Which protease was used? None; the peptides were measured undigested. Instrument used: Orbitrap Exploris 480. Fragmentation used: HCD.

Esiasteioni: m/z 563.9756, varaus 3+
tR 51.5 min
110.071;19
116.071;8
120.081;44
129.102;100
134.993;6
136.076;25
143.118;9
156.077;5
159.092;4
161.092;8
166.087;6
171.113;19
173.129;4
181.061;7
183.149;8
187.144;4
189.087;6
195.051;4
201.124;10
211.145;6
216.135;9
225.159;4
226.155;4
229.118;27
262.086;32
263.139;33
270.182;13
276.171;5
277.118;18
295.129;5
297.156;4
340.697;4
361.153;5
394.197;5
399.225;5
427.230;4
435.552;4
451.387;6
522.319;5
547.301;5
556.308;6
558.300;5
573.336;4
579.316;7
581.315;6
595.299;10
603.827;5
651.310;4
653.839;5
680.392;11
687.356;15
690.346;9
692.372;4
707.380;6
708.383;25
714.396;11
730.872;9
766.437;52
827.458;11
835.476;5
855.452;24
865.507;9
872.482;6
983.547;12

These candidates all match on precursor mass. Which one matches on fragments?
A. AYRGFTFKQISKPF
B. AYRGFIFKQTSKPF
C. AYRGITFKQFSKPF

Candidate B, AYRGFIFKQTSKPF.

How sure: 0.99
Labelled peaks: imm F (120.08) | imm Y (136.08) | y1 (166.09) | y2 (263.14) | b9-H2O^2 (547.30) | b9^2 (556.31) | prec-NH3^3 (558.30) | y5 (579.32) | b5 (595.30) | a6 (680.39) | y6-NH3 (690.35) | y6 (707.38) | b6 (708.38) | b12^2 (714.40) | a7 (827.46) | y7 (835.48) | b7 (855.45) | b8 (983.55)